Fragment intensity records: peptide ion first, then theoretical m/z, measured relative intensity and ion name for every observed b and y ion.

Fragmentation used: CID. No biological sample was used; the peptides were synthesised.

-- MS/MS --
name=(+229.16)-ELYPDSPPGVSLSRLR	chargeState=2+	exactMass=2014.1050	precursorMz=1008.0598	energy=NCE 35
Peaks
(359.213 4) = b1
(444.304 2) = y3
(472.297 8) = b2
(584.844 10) = y11^2+
(635.360 13) = b3
(690.883 4) = y13^2+
(731.452 3) = y6
(772.415 1) = y14^2+
(828.957 12) = y15^2+
(830.521 3) = y7
(847.440 100) = b5
(864.462 1) = b14^2+
(921.004 8) = b15^2+
(934.472 7) = b6
(984.595 4) = y9
(1081.648 9) = y10
(1168.680 92) = y11
(1283.707 1) = y12
(1380.759 6) = y13
(1543.823 1) = y14
(1656.907 2) = y15
(1841.001 4) = b15

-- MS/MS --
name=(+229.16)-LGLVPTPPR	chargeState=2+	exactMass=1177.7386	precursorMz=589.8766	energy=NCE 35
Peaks
(175.119 2) = y1
(272.172 1) = y2
(333.700 1) = y6^2+
(343.254 18) = b1
(369.224 11) = y3
(400.276 13) = b2
(470.272 1) = y4
(513.360 49) = b3
(567.325 100) = y5
(612.428 65) = b4
(666.393 19) = y6
(709.481 2) = b5
(779.477 6) = y7
(810.529 38) = b6
(836.499 45) = y8
(1004.634 3) = b8

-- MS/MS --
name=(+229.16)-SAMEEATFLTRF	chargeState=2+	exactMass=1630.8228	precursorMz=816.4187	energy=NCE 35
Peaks
(317.202 7) = b1
(322.187 1) = y2
(388.239 10) = b2
(423.235 3) = y3
(492.761 1) = y8^2+
(519.280 14) = b3
(536.319 5) = y4
(557.282 1) = y9^2+
(622.803 1) = y10^2+
(648.322 27) = b4
(658.321 4) = y11^2+
(683.388 11) = y5
(733.879 32) = b11^2+
(777.365 35) = b5
(784.435 100) = y6
(848.402 15) = b6
(855.472 28) = y7
(949.450 20) = b7
(984.515 22) = y8
(1096.518 13) = b8
(1113.557 15) = y9
(1209.602 12) = b9
(1244.598 13) = y10
(1310.650 3) = b10
(1315.635 13) = y11

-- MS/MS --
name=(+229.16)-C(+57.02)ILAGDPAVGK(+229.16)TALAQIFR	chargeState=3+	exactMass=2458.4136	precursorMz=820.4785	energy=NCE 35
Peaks
(390.201 6) = b1
(503.285 7) = b2
(563.330 1) = y4
(616.369 8) = b3
(634.367 3) = y5
(638.901 2) = y9^2+
(667.411 4) = y10^2+
(687.406 7) = b4
(716.945 6) = y11^2+
(744.428 3) = b5
(747.451 2) = y6
(752.464 1) = y12^2+
(770.950 5) = b11^2+
(800.990 100) = y13^2+
(856.992 2) = b13^2+
(858.504 6) = y14^2+
(859.455 67) = b6
(887.015 3) = y15^2+
(913.534 4) = b14^2+
(919.536 4) = y8
(922.533 6) = y16^2+
(949.053 4) = b15^2+
(979.075 7) = y17^2+
(1013.082 6) = b16^2+
(1027.544 3) = b8
(1035.617 6) = y18^2+
(1069.624 3) = b17^2+
(1126.613 1) = b9
(1143.158 3) = b18^2+
(1333.815 3) = y10
(1600.974 1) = y13

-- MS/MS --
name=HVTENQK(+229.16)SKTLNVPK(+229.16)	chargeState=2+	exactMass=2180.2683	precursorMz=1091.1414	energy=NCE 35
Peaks
(376.276 16) = y1
(473.328 1) = y2
(572.397 4) = y3
(577.312 1) = b8^2+
(581.268 25) = b5
(641.359 2) = b9^2+
(686.440 3) = y4
(709.326 2) = b6
(736.982 100) = y9^2+
(799.524 1) = y5
(801.011 52) = y10^2+
(805.447 1) = b12^2+
(858.033 35) = y11^2+
(903.507 19) = b14^2+
(973.078 3) = y13^2+
(1066.584 4) = b7
(1115.699 2) = y8
(1472.956 30) = y9
(1601.015 29) = y10
(1609.886 3) = b12
(1715.058 5) = y11
(1806.007 13) = b14

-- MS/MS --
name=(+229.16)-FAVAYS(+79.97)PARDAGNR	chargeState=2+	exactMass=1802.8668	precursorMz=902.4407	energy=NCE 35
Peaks
(346.183 3) = y3
(377.239 16) = b1
(417.220 77) = y4
(448.276 21) = b2
(532.247 23) = y5
(547.344 28) = b3
(618.381 24) = b4
(629.272 4) = y11^2+
(636.821 1) = b9^2+
(678.806 2) = y12^2+
(688.349 6) = y6
(694.334 4) = b10^2+
(714.325 17) = y13^2+
(729.853 5) = b11^2+
(758.363 5) = b12^2+
(759.386 4) = y7
(781.445 28) = b5
(815.385 12) = b13^2+
(856.438 100) = y8
(948.443 1) = b6
(1023.437 17) = y9
(1045.496 2) = b7
(1116.533 6) = b8
(1186.500 13) = y10
(1257.537 14) = y11
(1272.634 19) = b9
(1356.606 7) = y12
(1387.661 54) = b10
(1427.643 6) = y13
(1458.698 5) = b11
(1515.719 2) = b12
(1629.762 6) = b13

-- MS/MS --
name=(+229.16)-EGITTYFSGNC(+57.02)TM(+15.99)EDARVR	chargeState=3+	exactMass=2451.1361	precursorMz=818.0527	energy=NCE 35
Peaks
(251.166 100) = y4^2+
(501.326 33) = y4
(731.414 33) = b5
(894.477 67) = b6
(1041.545 33) = b7
(1139.520 33) = b18^2+

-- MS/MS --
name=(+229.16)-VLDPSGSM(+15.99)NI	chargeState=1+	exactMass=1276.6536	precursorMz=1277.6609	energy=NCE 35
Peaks
(442.323 7) = b2
(557.350 100) = b3
(721.319 22) = y7
(741.434 3) = b5
(798.456 3) = b6
(836.345 4) = y8
(885.488 11) = b7
(949.430 5) = y9
(1032.523 5) = b8
(1146.566 14) = b9

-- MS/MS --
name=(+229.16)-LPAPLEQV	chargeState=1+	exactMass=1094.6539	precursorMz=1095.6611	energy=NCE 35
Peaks
(343.254 8) = b1
(375.187 2) = y3
(440.307 3) = b2
(511.344 28) = b3
(585.324 53) = y5
(608.397 2) = b4
(656.361 2) = y6
(721.481 13) = b5
(753.414 100) = y7
(850.524 48) = b6
(978.582 61) = b7

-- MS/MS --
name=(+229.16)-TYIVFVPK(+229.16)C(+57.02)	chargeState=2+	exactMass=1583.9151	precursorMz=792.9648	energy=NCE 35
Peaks
(331.218 8) = b1
(489.786 4) = y6^2+
(494.281 23) = b2
(536.306 4) = y2
(546.328 2) = y7^2+
(607.365 39) = b3
(627.860 2) = y8^2+
(633.359 100) = y3
(703.944 35) = b8^2+
(706.434 46) = b4
(732.428 33) = y4
(853.502 45) = b5
(879.496 35) = y5
(952.570 61) = b6
(978.564 39) = y6
(1091.648 11) = y7
(1254.712 9) = y8

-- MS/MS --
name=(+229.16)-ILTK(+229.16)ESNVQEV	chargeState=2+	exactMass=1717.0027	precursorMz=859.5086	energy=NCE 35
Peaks
(343.254 7) = b1
(456.338 6) = b2
(522.347 9) = b5^2+
(557.386 5) = b3
(565.863 5) = b6^2+
(622.884 35) = b7^2+
(672.419 33) = b8^2+
(736.448 82) = b9^2+
(800.969 100) = b10^2+
(914.644 4) = b4
(1043.687 6) = b5
(1130.719 3) = b6
(1161.631 5) = y8
(1244.761 7) = b7
(1262.679 8) = y9
(1343.830 13) = b8
(1375.763 13) = y10
(1471.888 2) = b9

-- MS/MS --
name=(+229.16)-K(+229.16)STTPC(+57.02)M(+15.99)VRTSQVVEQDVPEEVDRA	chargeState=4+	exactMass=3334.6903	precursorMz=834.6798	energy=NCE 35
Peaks
(246.156 2) = y2
(408.198 8) = y7^2+
(438.781 4) = b4^2+
(460.251 3) = y4
(567.323 2) = b6^2+
(587.428 2) = b1
(589.294 6) = y5
(617.999 3) = b12^3+
(640.841 1) = b7^2+
(643.797 1) = y11^2+
(651.022 8) = b13^3+
(674.460 1) = b2
(684.044 13) = b14^3+
(690.375 1) = b8^2+
(718.337 5) = y6
(727.059 18) = b15^3+
(735.027 3) = y19^3+
(742.865 2) = y13^2+
(768.426 4) = b9^2+
(769.745 11) = b16^3+
(775.508 3) = b3
(788.370 3) = y20^3+
(806.894 3) = y14^2+
(808.087 100) = b17^3+
(815.389 58) = y7
(818.949 86) = b10^2+
(841.110 4) = b18^3+
(873.461 1) = b19^3+
(876.555 1) = b4
(888.086 2) = y23^3+
(914.458 17) = y8
(916.475 2) = b20^3+
(917.097 1) = y24^3+
(926.495 5) = b12^2+
(976.029 10) = b13^2+
(978.985 2) = y17^2+
(1025.563 13) = b14^2+
(1029.485 6) = y9
(1030.854 3) = b23^3+
(1090.084 9) = b15^2+
(1154.114 2) = b16^2+
(1157.543 5) = y10
(1211.627 15) = b17^2+
(1230.578 3) = y21^2+
(1261.161 12) = b18^2+
(1286.586 3) = y11

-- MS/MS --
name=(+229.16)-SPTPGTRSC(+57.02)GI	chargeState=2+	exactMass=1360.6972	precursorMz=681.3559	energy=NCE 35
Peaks
(317.202 44) = b1
(349.154 3) = y3
(414.255 2) = b2
(424.208 7) = y8^2+
(436.186 3) = y4
(463.766 23) = b7^2+
(474.732 2) = y9^2+
(507.283 3) = b8^2+
(515.303 41) = b3
(523.258 3) = y10^2+
(587.298 8) = b9^2+
(592.287 5) = y5
(612.355 3) = b4
(615.809 43) = b10^2+
(669.377 7) = b5
(693.335 2) = y6
(750.356 5) = y7
(770.425 7) = b6
(847.409 31) = y8
(926.526 2) = b7
(948.457 3) = y9
(1045.510 100) = y10